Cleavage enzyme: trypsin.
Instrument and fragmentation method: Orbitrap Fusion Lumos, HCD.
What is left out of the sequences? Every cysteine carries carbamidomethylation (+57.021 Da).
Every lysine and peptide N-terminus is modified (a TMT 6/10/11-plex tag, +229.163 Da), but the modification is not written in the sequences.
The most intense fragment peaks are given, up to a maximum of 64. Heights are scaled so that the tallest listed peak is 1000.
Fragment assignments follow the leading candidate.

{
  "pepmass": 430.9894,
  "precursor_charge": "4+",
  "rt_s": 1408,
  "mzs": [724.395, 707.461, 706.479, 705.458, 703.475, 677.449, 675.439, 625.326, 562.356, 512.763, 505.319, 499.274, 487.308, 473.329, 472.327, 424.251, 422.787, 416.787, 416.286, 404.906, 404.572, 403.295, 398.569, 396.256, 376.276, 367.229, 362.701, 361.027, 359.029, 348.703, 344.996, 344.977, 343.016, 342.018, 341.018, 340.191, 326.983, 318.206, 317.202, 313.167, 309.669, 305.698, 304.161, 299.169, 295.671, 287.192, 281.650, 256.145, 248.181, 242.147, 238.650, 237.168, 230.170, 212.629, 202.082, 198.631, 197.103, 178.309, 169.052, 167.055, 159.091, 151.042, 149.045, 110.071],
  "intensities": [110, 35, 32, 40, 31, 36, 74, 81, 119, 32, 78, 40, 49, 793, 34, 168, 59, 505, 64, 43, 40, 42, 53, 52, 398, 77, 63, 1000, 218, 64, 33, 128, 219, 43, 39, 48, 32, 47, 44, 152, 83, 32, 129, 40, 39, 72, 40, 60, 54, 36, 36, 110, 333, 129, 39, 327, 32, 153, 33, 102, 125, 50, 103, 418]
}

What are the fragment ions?
376.276,y1 +K
473.329,y2 +P
237.168,y2++
305.698,y3++ +H
499.274,y6++ +WNS
287.192,b1 +G
424.251,b2 +H
212.629,b2++
256.145,b3++ +S
625.326,b4 +N
313.167,b4++
724.395,b5 +V
362.701,b5++
512.763,b7++ +WN
304.161,b4-H2O++
396.256,a2
110.071,immonium H
159.091,immonium W
230.170,intact tag

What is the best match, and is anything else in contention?
* GHSNVWNSHPK (0.99)

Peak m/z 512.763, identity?
The ion at m/z 512.763 is b7++, corresponding to the first 7 residues (GHSNVWN), charge 2+.

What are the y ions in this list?
y1, y2, y3 and y6.

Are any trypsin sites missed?
The peptide contains none.

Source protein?
Small ribosomal subunit protein uS14z/uS14y/uS14x (RPS29A, Q680P8), residues 2 to 12 (shared; other genes: 6).